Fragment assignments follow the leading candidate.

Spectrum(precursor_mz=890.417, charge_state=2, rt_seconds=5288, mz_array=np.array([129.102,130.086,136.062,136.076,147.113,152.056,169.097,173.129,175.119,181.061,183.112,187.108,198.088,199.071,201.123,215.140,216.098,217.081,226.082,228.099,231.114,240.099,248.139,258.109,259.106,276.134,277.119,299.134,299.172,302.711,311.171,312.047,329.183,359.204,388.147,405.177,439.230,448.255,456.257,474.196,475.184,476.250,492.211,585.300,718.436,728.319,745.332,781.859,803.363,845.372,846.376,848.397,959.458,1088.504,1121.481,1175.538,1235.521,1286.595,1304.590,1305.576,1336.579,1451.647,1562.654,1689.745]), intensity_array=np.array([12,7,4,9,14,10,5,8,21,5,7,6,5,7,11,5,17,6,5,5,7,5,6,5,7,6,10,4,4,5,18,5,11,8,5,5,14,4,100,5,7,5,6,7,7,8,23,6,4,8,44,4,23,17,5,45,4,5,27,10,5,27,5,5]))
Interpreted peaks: y1 175.119; y3 359.204; y4 456.257; y5 585.300; y6 745.332; y7 846.376; y8 959.458; y9 1088.504; y10 1175.538; y11 1304.590; y12 1451.647; b2 201.123; b3 329.183; b4 476.250; y4-NH3 439.230; b2-H2O 183.112; b3-H2O 311.171; b7-H2O 803.363; a2 173.129; a4 448.255; int SQ-H2O 198.088; int ES-H2O 199.071; int IT 215.140; int SQ 216.098; int ES 217.081; int QF-CO 248.139; int FE-H2O 259.106; int QF 276.134; int FE 277.119; int QFE 405.177; int SQFE 492.211
Putative peptide: LSQFESEITC[Carbamidomethyl]EPPSR, very strong, 99%
Modified residues: carbamidomethylation on C10
Calculated monoisotopic mass: 1778.8145 Da
Explained intensity: 71%
Cleavages seen: 12 of 14
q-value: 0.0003
Protein match: Phospholipid-transporting ATPase tat-1 (tat-1, Q9U280)
Organism: Caenorhabditis elegans
Measured neutral mass: 1778.819 Da
Order taken from the database: L1-S2, P13-S14

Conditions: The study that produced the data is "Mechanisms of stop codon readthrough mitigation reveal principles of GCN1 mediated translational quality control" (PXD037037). The study covers Caenorhabditis elegans and Homo sapiens. Protein cleavage by trypsin. Setup: Q Exactive HF, HCD.